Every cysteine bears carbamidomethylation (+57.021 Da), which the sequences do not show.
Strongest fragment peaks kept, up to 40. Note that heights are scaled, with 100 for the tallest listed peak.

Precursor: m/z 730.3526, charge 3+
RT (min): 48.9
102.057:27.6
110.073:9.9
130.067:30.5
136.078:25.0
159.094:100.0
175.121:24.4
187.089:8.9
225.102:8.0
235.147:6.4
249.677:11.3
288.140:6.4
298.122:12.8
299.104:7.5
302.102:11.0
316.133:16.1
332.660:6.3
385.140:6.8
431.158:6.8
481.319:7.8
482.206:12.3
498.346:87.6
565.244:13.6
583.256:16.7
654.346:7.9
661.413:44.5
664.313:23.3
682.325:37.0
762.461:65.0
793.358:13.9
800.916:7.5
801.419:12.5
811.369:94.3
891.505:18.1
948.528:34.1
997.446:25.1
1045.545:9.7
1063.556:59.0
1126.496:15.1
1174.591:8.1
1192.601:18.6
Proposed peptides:
1) HSQETVEWEN[Deamidated]GETYPLIR 99%
Molecular formula: C96H141N25O34; Calculated mass: 2188.0073 Da; Precursor error: +13.1 ppm; Share of listed intensity explained: 90%; Bond coverage: 13 of 17; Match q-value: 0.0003
Fragment ions:
- 175.121: y1
- 498.346: y4
- 249.677: y4^2+
- 661.413: y5
- 762.461: y6
- 891.505: y7
- 948.528: y8
- 1063.556: y9
- 1192.601: y10
- 225.102: b2
- 482.206: b4
- 583.256: b5
- 682.325: b6
- 811.369: b7
- 997.446: b8
- 1126.496: b9
- 481.319: y4-NH3
- 1045.545: y9-H2O
- 1174.591: y10-H2O
- 565.244: b5-H2O
- 664.313: b6-H2O
- 332.660: b6-H2O^2+
- 793.358: b7-H2O
- 288.140: int. EW-CO
- 298.122: int. EW-H2O
- 302.102: int. EN[Deamidated]G
- 316.133: int. EW
- 102.057: immonium E
- 110.073: immonium H
- 136.078: immonium Y
- 159.094: immonium W

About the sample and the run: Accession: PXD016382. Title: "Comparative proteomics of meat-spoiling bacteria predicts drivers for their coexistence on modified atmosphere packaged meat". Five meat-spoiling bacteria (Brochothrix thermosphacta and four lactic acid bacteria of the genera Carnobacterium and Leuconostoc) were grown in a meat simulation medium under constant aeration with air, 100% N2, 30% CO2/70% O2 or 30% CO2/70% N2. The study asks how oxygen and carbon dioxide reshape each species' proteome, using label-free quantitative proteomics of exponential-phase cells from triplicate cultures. Conditions of this sample: material: bacterial cells; medium: meat simulation medium; time: exponential growth phase. Protease for the digest: trypsin. Fragmentation was carried out by HCD, with Q Exactive HF-X as the instrument.